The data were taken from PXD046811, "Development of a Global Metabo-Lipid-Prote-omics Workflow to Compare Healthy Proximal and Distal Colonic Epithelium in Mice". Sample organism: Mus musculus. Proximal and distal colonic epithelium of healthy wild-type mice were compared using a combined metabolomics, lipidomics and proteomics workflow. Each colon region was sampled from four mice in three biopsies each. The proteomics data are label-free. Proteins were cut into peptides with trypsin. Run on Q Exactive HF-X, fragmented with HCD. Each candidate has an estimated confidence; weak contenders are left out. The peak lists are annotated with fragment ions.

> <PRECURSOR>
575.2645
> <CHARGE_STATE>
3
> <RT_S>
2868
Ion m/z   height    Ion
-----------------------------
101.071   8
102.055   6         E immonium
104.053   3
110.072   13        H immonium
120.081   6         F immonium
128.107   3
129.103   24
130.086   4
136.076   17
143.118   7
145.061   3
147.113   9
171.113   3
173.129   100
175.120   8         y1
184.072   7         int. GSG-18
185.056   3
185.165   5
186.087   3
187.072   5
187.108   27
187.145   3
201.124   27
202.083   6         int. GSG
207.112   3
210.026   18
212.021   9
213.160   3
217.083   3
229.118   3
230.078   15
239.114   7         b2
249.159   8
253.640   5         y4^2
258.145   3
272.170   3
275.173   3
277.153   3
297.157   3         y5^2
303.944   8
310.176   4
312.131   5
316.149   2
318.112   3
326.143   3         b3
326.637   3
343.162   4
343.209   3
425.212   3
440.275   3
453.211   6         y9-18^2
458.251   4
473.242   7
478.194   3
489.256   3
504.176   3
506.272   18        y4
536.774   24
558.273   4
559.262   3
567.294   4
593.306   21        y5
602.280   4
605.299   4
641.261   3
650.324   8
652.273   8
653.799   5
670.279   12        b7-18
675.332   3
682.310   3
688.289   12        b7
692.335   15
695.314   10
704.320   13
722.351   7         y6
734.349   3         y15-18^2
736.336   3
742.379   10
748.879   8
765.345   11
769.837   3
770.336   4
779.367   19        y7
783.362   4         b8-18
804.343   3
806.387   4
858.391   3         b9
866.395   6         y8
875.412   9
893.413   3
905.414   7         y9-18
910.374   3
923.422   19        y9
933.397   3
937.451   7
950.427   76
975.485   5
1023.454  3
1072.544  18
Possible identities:
1. THSTSSSIGSGESPFSR, high
PTMs: none; Chemical formula: C70H110N22O29; Precursor mass error: -5.4 ppm; Matched intensity: 23%; Cleavages seen: 10 of 16; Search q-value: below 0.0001; Taxon: Mus musculus
Probably mixed in: TVGQYEYYK (2+, m/z 575.78): 147.113 -> y1; 201.124 -> b2; 258.145 -> b3; 310.176 -> y2; 473.242 -> y3; 602.280 -> y4; 765.345 -> y5; 950.427 -> y7